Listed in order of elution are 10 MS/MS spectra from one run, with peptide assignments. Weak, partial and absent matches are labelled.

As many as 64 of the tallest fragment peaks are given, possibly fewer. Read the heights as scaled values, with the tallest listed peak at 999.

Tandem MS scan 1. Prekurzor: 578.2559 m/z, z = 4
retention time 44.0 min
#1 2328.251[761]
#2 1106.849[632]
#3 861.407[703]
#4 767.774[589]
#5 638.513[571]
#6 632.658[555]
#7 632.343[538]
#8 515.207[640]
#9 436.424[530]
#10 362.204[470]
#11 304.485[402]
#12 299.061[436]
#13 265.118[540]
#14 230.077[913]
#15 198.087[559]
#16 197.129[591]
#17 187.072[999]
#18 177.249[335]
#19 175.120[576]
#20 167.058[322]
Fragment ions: b2 = 187.072; b5 = 515.207; y5 = 632.343; y7 = 861.407
Call: ADDNVVDAEYEEVNDDQNKK
How sure: uncertain

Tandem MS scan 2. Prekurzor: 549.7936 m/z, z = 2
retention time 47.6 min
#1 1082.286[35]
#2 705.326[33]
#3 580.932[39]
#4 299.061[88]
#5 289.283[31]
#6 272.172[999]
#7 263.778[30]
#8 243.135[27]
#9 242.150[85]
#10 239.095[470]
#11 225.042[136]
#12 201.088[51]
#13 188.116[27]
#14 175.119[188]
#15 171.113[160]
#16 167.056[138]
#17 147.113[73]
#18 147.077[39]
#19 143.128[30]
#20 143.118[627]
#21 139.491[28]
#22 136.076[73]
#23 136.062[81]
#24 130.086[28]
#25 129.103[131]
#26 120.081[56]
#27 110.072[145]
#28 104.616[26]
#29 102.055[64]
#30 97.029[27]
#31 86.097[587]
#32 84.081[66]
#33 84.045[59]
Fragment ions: none made
Call: no reliable match

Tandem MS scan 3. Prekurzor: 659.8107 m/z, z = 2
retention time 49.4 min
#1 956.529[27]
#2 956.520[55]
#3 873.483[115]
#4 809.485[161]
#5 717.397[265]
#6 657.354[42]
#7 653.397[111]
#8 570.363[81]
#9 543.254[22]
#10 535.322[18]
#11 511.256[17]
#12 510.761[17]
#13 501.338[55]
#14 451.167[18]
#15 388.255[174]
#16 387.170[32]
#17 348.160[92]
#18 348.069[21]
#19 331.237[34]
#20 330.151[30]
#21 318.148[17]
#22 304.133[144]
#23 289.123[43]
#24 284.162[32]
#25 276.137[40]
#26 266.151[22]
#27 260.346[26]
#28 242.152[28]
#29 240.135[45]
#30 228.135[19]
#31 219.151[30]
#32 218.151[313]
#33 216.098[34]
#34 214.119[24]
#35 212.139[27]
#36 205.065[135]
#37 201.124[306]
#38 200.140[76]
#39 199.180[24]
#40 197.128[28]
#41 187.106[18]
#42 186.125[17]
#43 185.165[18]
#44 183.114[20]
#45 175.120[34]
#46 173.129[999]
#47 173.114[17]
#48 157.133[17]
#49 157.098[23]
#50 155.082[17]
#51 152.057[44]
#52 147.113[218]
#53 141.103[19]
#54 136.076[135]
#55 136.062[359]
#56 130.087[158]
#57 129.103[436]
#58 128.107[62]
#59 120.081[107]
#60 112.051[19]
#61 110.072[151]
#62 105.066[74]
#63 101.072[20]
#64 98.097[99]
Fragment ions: none made
Call: none found

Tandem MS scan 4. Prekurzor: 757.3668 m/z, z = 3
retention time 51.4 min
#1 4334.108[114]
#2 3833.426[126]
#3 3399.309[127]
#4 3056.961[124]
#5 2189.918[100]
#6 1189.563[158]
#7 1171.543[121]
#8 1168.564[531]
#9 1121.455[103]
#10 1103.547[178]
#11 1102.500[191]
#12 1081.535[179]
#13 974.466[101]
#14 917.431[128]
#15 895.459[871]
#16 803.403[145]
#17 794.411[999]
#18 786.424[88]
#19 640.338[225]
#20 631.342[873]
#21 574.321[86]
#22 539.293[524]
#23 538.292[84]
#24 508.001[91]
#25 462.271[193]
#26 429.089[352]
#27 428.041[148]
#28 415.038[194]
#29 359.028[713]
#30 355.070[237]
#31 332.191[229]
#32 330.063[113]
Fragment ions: y3 = 332.191; b5 = 539.293; y5 = 574.321; y6 = 631.342; b6 = 640.338; y7 = 794.411; b7 = 803.403; y8 = 895.459; b8 = 917.431; b9 = 974.466; y9 = 1081.535; y10 = 1168.564; b11-H2O = 1171.543; b11 = 1189.563
Call: DRPAVTYNGQSWTYGELNAK
How sure: secure
PTMs: none | Chemical formula: C100H148N28O33

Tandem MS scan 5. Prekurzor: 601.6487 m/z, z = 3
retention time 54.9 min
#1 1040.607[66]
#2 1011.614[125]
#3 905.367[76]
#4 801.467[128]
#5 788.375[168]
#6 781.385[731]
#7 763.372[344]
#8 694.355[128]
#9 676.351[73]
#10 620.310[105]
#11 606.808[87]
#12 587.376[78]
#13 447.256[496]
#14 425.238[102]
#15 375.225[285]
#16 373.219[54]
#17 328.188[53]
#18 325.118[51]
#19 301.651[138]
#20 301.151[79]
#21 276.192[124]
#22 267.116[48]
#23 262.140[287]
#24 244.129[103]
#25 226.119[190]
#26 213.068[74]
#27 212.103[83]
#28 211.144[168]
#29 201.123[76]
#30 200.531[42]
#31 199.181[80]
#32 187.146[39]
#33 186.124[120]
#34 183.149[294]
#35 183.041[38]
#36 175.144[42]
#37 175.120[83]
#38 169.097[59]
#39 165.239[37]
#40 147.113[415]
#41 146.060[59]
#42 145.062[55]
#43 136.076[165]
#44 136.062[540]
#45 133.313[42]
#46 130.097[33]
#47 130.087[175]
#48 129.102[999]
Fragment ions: y1-H2O = 129.102; y1-NH3 = 130.087; y1 = 147.113; b2-NH3 = 169.097; b2 = 186.124; y2-H2O = 244.129; y2 = 262.140; b3 = 301.151; y6 = 676.351
Call: KGDKTIPC[Carbamidomethyl]INDSLVDK
How sure: probable
PTMs: carbamidomethylation on C8 | Chemical formula: C76H131N21O27S
Probable co-eluting peptide: KDEETGKPLVDVILDK [z=3] - y3 = 375.225; y5 = 587.376; b7 = 788.375; y7 = 801.467; y9 = 1011.614

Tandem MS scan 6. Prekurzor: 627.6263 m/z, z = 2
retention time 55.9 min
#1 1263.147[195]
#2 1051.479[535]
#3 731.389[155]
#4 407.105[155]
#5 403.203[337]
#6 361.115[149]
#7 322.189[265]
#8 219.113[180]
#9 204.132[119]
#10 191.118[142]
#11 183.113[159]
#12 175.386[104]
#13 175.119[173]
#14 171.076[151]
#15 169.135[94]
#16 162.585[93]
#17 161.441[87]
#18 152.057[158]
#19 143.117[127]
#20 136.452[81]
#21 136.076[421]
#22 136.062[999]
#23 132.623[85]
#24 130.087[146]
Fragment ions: none made
Call: no reliable match

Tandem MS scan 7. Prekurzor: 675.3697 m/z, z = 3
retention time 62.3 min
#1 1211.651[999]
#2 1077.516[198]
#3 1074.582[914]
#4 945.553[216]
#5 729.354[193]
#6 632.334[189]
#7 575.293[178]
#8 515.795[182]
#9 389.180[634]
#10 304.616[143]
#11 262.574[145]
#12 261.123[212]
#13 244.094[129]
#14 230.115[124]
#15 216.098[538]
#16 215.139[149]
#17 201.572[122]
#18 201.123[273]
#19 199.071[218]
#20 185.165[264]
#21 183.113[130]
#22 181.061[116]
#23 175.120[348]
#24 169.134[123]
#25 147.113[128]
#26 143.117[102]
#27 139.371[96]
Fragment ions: y1 = 175.120; int VT-H2O = 183.113; b2-NH3 = 199.071; int VT = 201.123; int LT = 215.139; b2 = 216.098; int TQ = 230.115; y8 = 945.553; y10 = 1211.651
Call: SQAALTQLHEASVTLIWR
How sure: probable
PTMs: none | Chemical formula: C90H146N26O27

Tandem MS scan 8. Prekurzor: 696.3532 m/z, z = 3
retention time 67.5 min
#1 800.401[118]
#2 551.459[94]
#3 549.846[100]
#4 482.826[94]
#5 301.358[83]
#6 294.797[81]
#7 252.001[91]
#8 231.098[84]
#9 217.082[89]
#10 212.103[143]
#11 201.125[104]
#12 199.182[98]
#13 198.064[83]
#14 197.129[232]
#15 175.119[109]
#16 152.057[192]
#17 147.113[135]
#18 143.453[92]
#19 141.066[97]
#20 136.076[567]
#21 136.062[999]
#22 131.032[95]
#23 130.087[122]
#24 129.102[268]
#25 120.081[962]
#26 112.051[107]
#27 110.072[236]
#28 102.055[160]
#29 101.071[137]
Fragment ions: none made
Call: no confident match

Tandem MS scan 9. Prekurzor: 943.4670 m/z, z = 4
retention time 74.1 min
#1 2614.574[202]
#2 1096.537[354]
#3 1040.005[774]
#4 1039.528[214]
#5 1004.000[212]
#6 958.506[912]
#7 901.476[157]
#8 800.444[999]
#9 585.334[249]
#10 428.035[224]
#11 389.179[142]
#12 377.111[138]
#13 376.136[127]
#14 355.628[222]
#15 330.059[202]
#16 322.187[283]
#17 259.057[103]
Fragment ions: b3 = 322.187; int TC[Carbamidomethyl]D = 377.111; int PQY = 389.179; y7 = 800.444; y8 = 901.476; y9 = 958.506; b18++ = 1004.000; b19++ = 1039.528
Call: AIHPQYLAQQISHFAADDAIFTC[Carbamidomethyl]DVGTPTVWAAR
How sure: uncertain

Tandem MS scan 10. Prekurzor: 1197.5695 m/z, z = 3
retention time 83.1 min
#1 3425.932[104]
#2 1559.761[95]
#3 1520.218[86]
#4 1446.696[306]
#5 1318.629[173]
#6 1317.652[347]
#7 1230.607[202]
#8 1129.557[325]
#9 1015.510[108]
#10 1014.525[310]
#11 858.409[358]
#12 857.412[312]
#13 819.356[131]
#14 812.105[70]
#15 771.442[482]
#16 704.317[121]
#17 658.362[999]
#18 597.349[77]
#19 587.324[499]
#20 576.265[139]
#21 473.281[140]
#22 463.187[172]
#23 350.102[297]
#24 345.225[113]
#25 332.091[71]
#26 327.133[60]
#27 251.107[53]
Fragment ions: b3-H2O = 332.091; y3 = 345.225; b3 = 350.102; b4 = 463.187; y4 = 473.281; b5 = 576.265; y5 = 587.324; y6 = 658.362; b6 = 704.317; y7 = 771.442; b7 = 819.356; y9 = 1014.525; y10 = 1129.557; y11 = 1230.607; y12 = 1317.652; y13 = 1446.696; y14 = 1559.761
Call: M[Oxidation]SDLLQDVNQQLDQTANTLESTDQDIANQIRG
How sure: secure
PTMs: oxidation on M1 | Chemical formula: C145H240N44O60S

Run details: Proteomics-type runs of Bacillus samples. Experimental condition: organism: Bacillus sp. Proteins were digested with trypsin.